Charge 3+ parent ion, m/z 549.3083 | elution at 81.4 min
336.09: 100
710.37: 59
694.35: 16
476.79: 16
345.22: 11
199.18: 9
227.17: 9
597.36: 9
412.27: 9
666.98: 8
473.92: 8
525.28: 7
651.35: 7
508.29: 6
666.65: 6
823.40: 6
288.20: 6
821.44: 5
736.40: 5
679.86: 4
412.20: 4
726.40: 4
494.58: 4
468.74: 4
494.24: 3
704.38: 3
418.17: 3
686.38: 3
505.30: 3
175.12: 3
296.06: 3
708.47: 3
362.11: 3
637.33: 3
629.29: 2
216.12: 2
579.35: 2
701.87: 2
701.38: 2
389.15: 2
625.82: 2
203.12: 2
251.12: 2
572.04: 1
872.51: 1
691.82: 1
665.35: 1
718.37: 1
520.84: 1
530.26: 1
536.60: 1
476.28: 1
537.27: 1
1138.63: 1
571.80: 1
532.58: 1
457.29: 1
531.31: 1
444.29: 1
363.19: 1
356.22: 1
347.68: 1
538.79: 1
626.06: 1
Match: IIPSSVLLEGEYGIR
Estimated confidence: almost certain
Calculated monoisotopic mass: 1644.9087 Da; Precursor error: -3.4 ppm; Share of listed intensity explained: 42%; Measured neutral mass: 1644.903 Da; Order taken from the database: P3-V6
Peaks accounted for:
336.09: 100 "?"
710.37: 59 "y13(2+)"
694.35: 16 "y6"
476.79: 16 "?"
345.22: 11 "y3"
199.18: 9 "a2"
227.17: 9 "b2"
597.36: 9 "b6"
412.27: 9 "?"
666.98: 8 "?"
473.92: 8 "y13(3+)"
525.28: 7 "y9(2+)"
651.35: 7 "?"
508.29: 6 "y4"
666.65: 6 "?"
823.40: 6 "y7"
288.20: 6 "y2"
821.44: 5 "?"
736.40: 5 "?"
679.86: 4 "?"
412.20: 4 "y7(2+)"
726.40: 4 "?"
494.58: 4 "?"
468.74: 4 "y8(2+)"
494.24: 3 "?"
704.38: 3 "?"
418.17: 3 "?"
686.38: 3 "?"
505.30: 3 "?"
175.12: 3 "y1"
296.06: 3 "?"
708.47: 3 "?"
362.11: 3 "?"
637.33: 3 "y5"
629.29: 2 "?"
216.12: 2 "?"
579.35: 2 "b6-H2O"
701.87: 2 "?"
701.38: 2 "y13-H2O(2+)"
389.15: 2 "?"
625.82: 2 "?"
203.12: 2 "?"
251.12: 2 "?"
572.04: 1 "?"
872.51: 1 "?"
691.82: 1 "?"
665.35: 1 "?"
718.37: 1 "?"
520.84: 1 "?"
530.26: 1 "?"
536.60: 1 "?"
476.28: 1 "?"
537.27: 1 "?"
1138.63: 1 "b11"
571.80: 1 "?"
532.58: 1 "?"
457.29: 1 "?"
531.31: 1 "?"
444.29: 1 "?"
363.19: 1 "?"
356.22: 1 "internal LLE"
347.68: 1 "y6(2+)"
538.79: 1 "?"
626.06: 1 "?"

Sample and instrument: Proteins were proteolysed with trypsin. The spectra come from LTQ Orbitrap Velos, and fragmentation was by CID.